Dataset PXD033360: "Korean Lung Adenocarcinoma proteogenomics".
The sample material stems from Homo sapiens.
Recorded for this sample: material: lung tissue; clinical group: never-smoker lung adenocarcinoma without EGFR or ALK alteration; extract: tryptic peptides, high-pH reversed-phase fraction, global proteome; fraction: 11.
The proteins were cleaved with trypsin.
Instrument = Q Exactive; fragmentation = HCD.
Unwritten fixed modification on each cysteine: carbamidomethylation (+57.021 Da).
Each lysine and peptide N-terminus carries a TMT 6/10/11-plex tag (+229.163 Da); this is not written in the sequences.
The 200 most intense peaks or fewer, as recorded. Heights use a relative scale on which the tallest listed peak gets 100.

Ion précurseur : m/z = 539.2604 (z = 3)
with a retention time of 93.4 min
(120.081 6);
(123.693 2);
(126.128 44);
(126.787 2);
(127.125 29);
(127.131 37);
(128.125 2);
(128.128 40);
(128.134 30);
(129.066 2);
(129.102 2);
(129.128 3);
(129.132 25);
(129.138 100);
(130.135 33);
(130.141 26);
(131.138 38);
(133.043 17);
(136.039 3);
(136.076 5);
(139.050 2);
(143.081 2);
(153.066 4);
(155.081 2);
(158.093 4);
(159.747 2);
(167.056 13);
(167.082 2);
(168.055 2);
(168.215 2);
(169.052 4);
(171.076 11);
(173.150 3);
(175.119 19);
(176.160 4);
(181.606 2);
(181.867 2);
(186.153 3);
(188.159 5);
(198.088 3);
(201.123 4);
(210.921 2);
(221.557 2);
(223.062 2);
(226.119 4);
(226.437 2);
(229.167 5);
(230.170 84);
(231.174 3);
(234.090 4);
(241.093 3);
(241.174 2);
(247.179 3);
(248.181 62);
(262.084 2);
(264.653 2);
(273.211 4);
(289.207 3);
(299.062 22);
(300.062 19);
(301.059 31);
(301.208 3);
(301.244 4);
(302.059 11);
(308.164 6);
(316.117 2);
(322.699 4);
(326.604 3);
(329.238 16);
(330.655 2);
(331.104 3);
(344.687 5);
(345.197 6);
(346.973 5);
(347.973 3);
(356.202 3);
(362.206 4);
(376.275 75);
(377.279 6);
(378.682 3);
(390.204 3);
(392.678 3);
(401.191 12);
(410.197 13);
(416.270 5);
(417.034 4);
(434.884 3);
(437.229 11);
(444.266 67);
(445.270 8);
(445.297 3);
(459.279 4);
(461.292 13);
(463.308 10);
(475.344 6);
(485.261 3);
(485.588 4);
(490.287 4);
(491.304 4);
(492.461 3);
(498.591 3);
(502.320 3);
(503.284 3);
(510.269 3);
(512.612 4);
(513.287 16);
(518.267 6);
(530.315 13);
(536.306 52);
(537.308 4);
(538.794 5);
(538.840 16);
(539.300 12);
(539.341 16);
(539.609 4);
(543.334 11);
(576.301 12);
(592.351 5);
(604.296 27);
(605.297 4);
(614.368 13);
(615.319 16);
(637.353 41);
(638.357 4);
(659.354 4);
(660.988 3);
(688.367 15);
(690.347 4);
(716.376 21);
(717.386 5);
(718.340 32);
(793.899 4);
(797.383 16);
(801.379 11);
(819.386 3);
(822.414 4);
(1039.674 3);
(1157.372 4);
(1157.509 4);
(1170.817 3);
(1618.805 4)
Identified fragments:
y1	376.275
y2	536.306
y3	637.353
y4	797.383
b1	329.238
b2	444.266
b3	604.296
b4	718.340
b5	819.386
b5-H2O	801.379
a1	301.244
a2	416.270
a3	576.301
a4	690.347
imm C(cam)	133.043
whole tag	230.170
reporter ion	126.128
reporter ion	127.125
reporter ion	127.131
reporter ion	128.125
reporter ion	128.128
reporter ion	128.134
reporter ion	129.128
reporter ion	129.132
reporter ion	129.138
reporter ion	130.135
reporter ion	130.141
reporter ion	131.138
whole tag iso1	231.174
y1 iso1	377.279
b2 iso1	445.270
y2 iso1	537.308
b3 iso1	605.297
y3 iso1	638.357
Candidate: VDCNTCTCK, probability 0.99
Chemical formula: C58[13C]8H112N16[15N]2O22S3
Calculated mass: 1614.7570 Da
Precursor mass error: +1.5 ppm
Bond coverage: 8 of 8
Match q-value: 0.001
Taxon: Homo sapiens
Observed mass: 1614.759 Da
Residues the ladder does not order: none